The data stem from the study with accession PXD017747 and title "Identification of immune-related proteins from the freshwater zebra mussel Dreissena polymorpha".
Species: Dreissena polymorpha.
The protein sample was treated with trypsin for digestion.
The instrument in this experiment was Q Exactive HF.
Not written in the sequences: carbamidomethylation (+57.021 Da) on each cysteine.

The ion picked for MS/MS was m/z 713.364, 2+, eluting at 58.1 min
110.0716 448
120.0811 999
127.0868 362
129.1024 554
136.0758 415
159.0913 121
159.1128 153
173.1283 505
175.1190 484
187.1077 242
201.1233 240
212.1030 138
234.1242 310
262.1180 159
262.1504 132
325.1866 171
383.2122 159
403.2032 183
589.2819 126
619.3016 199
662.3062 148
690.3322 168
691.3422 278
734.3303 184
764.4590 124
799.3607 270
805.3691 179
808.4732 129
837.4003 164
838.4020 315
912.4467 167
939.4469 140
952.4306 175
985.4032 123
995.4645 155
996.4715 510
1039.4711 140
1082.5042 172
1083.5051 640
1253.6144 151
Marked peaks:
  110.07 immonium H
  159.11 a2
  175.12 y1
  187.11 b2
  403.20 y4
  589.28 b11-17^2
  662.31 y6
  799.36 y7
  912.45 y8
Assignment: SVVDLLHVCNGGR (prob. 90%)
Modified residues: only the fixed ones
Share of listed intensity explained: 21%
Bond coverage: 6 of 12
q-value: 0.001
Protein match: Vitelline membrane outer layer protein 1 homolog (DPMN_085847, A0A9D3YDF4)
Protein's organism: Dreissena polymorpha
Neutral mass: 1424.713 Da
Residues the ladder does not order: S1-V2, V3-L5, V8-C9, N10-G12